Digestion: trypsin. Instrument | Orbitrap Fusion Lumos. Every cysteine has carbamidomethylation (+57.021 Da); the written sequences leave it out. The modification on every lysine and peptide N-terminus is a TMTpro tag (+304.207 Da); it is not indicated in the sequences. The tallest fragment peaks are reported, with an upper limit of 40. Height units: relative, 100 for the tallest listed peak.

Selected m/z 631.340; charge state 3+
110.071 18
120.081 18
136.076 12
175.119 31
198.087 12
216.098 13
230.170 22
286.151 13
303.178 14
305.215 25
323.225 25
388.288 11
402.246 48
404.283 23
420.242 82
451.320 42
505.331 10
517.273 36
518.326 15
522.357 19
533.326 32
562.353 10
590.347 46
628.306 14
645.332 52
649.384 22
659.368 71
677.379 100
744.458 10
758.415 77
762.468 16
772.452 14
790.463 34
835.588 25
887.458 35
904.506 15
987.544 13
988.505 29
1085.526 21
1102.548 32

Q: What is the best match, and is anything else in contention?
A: N(deam)LGSINTELQDVQR
Confidence: 0.99

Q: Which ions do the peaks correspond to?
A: 677.379 -> b(4)+, 420.242 -> b(1)+, 758.415 -> y(6)+, 659.368 -> b(4)-H2O+, 645.332 -> y(5)+, 402.246 -> y(3)+, 590.347 -> b(3)+, 517.273 -> y(4)+, 887.458 -> y(7)+, 790.463 -> b(5)+, 1102.548 -> y(9)+, 533.326 -> b(2)+, 175.119 -> y(1)+, 988.505 -> y(8)+, 305.215 -> cleaved tag, 649.384 -> a(4)+, 1085.526 -> y(9)-NH3+, 762.468 -> a(5)+, 904.506 -> b(6)+, 303.178 -> y(2)+, 772.452 -> b(5)-H2O+, 628.306 -> y(5)-NH3+, 216.098 -> internal NT, 286.151 -> y(2)-NH3+, 987.544 -> b(7)-H2O+, 198.087 -> internal NT-H2O, 562.353 -> a(3)+, 505.331 -> a(2)+

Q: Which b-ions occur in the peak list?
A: b1, b2, b3, b4, b5 and b6.

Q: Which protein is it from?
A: Vesicle-trafficking protein SEC22b (Sec22b, O08547), residues 134 to 147.

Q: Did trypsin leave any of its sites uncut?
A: No missed sites.

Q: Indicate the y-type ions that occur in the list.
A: y1, y2, y3, y4, y5, y6, y7, y8 and y9.